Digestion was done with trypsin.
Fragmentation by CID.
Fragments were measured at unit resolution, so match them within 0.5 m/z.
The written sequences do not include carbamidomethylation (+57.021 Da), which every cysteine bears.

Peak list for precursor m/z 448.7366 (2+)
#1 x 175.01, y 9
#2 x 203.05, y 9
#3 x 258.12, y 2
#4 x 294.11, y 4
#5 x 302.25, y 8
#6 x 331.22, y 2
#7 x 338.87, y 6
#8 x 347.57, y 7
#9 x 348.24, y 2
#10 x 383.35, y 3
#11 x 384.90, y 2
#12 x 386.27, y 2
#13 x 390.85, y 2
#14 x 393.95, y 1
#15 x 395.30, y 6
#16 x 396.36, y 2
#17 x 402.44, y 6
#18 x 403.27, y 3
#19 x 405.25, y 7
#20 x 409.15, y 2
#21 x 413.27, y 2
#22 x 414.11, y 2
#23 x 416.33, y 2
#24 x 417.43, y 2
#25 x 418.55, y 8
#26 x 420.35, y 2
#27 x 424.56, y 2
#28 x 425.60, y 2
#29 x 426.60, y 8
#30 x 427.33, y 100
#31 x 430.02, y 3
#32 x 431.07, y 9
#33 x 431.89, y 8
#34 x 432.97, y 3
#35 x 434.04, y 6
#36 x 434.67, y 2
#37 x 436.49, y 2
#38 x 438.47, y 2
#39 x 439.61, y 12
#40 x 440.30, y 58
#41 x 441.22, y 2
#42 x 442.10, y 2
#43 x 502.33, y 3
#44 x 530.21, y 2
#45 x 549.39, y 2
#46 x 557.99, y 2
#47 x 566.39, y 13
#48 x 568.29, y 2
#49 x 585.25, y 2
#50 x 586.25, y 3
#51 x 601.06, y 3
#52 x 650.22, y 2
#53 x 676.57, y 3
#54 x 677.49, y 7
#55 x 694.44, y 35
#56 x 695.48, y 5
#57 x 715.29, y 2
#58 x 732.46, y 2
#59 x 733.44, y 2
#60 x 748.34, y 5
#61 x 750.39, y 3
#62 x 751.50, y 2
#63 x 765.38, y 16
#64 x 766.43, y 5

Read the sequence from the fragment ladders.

The precursor ion (m/z 448.7366, charge 2+) has a neutral mass of 895.459 Da.

y ions: C-terminus first, starting mass water plus a proton (19.018):
y2 294.11: +275.09 = a gap that could be C(+57.02) + D, or F + K/Q, or K/Q + M(+15.99)
y3 395.30: +101.19 = T
y ion 566.39: +171.09 = a gap that could be G + N
y ion 694.44: +128.05 = K/Q
y ion 765.38: +70.94 = A
How far from the last y ion to MH+? 131.09 = M

Take a proton (1.007) as the start and read the b series from the N-terminus:
b2 203.05: +202.04 = a gap that could be A + M, or D + S, or T + T
b3 331.22: +128.17 = K/Q
b ion 502.33: +171.11 = a gap that could be G + N
b ion 750.39: +248.06 = a gap that could be F + T, or M(+15.99) + T
Subtracting water and the last b ion from MH+: 128.07 = K/Q

Between the cleavages of b 750.39 and y 294.11, by the precursor mass: 147.03 = F

So far the sequence reads MA(K/Q){171.11}TF(K/Q), with masses in place of the unread parts.

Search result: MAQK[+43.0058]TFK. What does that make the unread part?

The gap of 171.11 is K[+43.0058], calculated 171.101.
Total: 895.459 Da calculated, 895.459 Da from the precursor.

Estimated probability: 90%
Peak assignments:
ion	m/z
y(5)	694.44
y(6)	765.38
y(4)	566.39
precursor-18^2	439.61
b(2)	203.05
a(2)	175.01
b(5)^2	302.25
y(5)-17	677.49
y(3)	395.30
y(5) isotope	695.48
y(6) isotope	766.43
y(2)	294.11
b(4)	502.33
y(6)^2	383.35
b(5)-17	586.25
b(6)	750.39
b(3)	331.22
y(3) isotope	396.36
b(6) isotope	751.50